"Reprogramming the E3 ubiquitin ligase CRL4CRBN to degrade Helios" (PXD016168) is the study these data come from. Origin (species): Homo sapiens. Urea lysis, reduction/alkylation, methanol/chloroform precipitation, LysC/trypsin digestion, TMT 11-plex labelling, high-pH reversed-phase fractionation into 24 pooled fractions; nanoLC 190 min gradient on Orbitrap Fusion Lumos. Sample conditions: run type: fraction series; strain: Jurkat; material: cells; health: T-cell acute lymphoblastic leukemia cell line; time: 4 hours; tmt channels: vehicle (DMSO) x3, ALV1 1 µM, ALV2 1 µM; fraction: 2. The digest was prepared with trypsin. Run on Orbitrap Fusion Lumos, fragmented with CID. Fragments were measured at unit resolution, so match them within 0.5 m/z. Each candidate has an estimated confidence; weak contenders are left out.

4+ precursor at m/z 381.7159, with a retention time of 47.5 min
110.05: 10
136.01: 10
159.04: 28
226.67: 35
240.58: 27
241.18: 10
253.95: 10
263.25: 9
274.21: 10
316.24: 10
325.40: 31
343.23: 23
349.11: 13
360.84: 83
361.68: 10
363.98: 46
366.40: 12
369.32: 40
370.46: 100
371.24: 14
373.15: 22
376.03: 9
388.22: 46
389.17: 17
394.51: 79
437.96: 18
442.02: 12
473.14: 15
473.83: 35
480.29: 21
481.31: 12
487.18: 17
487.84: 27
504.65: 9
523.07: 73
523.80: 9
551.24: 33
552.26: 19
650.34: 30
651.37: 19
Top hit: [+229.1629]-IHVAHWYNVR
Match probability: 99%
Elemental formula: C69[13C]4H107N20[15N]O15
Monoisotopic mass: 1522.8360 Da
Error: -1.0 ppm
From protein: DNA polymerase epsilon catalytic subunit A (POLE, Q07864)
Protein positions: 238-247
Measured neutral mass: 1522.834 Da
Residues the ladder does not order: V9-R10
Ions assigned:
110.05: 10 (immonium H)
136.01: 10 (immonium Y)
159.04: 28 (immonium W)
226.67: 35 (?)
240.58: 27 (?)
241.18: 10 (?)
253.95: 10 (?)
263.25: 9 (?)
274.21: 10 (y_2)
316.24: 10 (?)
325.40: 31 (?)
343.23: 23 (b_1)
349.11: 13 (y_8+++)
360.84: 83 (?)
361.68: 10 (?)
363.98: 46 (?)
366.40: 12 (?)
369.32: 40 (y_5++)
370.46: 100 (?)
371.24: 14 (?)
373.15: 22 (?)
376.03: 9 (?)
388.22: 46 (y_3)
389.17: 17 (?)
394.51: 79 (b_5++ or y_9+++)
437.96: 18 (y_6++)
442.02: 12 (?)
473.14: 15 (y_7++)
473.83: 35 (?)
480.29: 21 (b_2)
481.31: 12 (?)
487.18: 17 (b_6++)
487.84: 27 (?)
504.65: 9 (?)
523.07: 73 (y_8++)
523.80: 9 (?)
551.24: 33 (y_4)
552.26: 19 (?)
650.34: 30 (b_4)
651.37: 19 (?)